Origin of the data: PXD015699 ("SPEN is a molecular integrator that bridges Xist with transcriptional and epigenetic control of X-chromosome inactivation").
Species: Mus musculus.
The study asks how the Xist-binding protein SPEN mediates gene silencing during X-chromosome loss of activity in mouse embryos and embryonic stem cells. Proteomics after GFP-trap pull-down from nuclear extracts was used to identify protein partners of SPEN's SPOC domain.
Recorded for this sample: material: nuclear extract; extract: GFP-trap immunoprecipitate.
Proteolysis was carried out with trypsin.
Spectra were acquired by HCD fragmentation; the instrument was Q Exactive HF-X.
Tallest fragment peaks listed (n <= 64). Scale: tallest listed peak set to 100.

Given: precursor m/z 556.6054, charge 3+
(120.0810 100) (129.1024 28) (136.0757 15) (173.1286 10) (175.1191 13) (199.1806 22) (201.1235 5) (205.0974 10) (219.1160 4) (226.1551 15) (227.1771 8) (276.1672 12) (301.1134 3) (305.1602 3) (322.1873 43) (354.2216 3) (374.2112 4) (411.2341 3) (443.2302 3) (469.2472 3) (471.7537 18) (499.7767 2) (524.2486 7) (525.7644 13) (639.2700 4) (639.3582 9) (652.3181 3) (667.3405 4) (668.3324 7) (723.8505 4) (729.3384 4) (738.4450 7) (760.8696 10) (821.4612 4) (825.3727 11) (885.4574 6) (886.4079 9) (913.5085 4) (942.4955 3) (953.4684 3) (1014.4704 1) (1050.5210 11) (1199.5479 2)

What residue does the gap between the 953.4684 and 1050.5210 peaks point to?
Observed 97.0526, residue mass 97.0528, matched to proline (P).

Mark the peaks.
120.0810 → imm F
322.1873 → y(2)
226.1551 → int PK
175.1191 → y(1)
525.7644 → y(9) 2+
825.3727 → y(7)
1050.5210 → y(9)
760.8696 → y(14) 2+
205.0974 → b(2)
668.3324 → y(12) 2+
524.2486 → y(4)
639.2700 → y(5)
723.8505 → y(13)-NH3 2+
301.1134 → int QGD
953.4684 → y(8)
305.1602 → a(3)

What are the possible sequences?
* FGQGDLPKSVDSDFR | confident

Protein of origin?
E3 SUMO-protein ligase RanBP2 (Ranbp2, Q9ERU9), residues 1449 to 1463.

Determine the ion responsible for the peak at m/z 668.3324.
m/z: 668.3324 | Ion: y(12) 2+ | Description: the last 12 residues (GDLPKSVDSDFR), charge 2+